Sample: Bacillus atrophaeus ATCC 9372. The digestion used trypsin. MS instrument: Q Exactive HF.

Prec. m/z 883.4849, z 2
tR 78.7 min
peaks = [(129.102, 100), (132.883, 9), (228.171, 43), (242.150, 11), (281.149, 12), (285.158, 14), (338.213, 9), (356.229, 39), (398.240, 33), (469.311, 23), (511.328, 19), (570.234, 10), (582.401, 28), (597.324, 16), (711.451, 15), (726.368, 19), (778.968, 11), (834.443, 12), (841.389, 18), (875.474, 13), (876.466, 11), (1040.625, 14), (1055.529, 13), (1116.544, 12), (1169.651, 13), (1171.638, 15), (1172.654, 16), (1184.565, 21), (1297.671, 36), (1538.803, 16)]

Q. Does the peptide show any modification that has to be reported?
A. Nope.

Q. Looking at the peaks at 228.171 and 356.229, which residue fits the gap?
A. Measured gap 128.058 versus residue mass 128.059: a match to glutamine (Q).

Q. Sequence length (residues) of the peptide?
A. It contains 15 residues.

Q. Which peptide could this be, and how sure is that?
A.
- VKQILETIDEKTSVY (99%)

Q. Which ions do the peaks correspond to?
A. b2 = 228.171, int QI = 242.150, y2 = 281.149, b3-H2O = 338.213, b3 = 356.229, b7-NH3++ = 398.240, b4 = 469.311, b5 = 582.401, y5 = 597.324, b6 = 711.451, y6 = 726.368, y7 = 841.389, y9 = 1055.529, b10 = 1169.651, y10 = 1184.565, y11 = 1297.671, y13 = 1538.803

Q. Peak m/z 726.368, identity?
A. At m/z 726.368 the ion is y6, which denotes the last 6 residues (EKTSVY), charge 1+.